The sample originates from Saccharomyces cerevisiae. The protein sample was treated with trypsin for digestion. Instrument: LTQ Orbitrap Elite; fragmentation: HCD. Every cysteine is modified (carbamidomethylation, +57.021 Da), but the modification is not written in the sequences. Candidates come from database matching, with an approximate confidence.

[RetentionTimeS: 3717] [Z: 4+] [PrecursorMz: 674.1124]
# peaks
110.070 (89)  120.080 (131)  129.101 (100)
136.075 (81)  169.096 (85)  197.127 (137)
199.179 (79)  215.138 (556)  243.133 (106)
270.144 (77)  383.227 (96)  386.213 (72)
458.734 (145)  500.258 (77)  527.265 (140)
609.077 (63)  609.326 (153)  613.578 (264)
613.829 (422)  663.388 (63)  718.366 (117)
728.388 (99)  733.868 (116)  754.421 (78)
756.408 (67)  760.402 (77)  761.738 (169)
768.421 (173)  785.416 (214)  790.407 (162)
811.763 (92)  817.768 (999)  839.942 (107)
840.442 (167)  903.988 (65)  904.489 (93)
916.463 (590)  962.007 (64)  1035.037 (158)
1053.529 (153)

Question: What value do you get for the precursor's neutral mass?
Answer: 2692.420 Da, from (m/z − 1.00728) × 4.

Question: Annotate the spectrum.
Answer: y3 = 386.213, y4 = 500.258, y6 = 718.366, y8 = 916.463, y8(2+) = 458.734, y9 = 1053.529, y9(2+) = 527.265, y12(2+) = 733.868, y13(2+) = 790.407, y14(2+) = 839.942, y15(2+) = 903.988, y17(2+) = 1035.037, y19(3+) = 761.738, y20(3+) = 785.416, y21(3+) = 817.768, y21(4+) = 613.578, b2 = 243.133, b22(3+) = 840.442, a2 = 215.138, int(PA) = 169.096, int(PAT) = 270.144, int(IPAT) = 383.227, immonium H = 110.070, immonium F = 120.080, immonium Y = 136.075, y21(4+) 13C = 613.829, y15(2+) 13C = 904.489

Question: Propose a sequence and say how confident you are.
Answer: EIPATIFDKVIYHLHPTFANPNR
Assignment confidence: 99%
Close rivals: none